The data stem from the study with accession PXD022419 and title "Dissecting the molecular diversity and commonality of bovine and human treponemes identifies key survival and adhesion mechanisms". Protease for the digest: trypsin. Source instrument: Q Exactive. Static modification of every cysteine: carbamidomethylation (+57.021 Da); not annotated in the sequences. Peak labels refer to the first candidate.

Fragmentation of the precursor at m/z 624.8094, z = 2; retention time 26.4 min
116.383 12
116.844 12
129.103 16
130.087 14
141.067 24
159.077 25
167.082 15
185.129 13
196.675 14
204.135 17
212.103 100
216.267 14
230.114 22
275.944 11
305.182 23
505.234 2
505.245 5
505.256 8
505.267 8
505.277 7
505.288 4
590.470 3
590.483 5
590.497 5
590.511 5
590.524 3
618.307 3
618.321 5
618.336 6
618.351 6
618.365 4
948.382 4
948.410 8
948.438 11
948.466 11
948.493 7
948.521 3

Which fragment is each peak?
y2 = 204.135; y3 = 305.182; y5 = 505.267; y6 = 618.351; y10 = 948.466; b2 = 159.077; b3 = 230.114; y1-18 = 129.103; y1-17 = 130.087; b2-18 = 141.067; b3-18 = 212.103; int. AL = 185.129

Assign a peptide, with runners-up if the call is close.
ASAAGSDALAETGK, probability 99%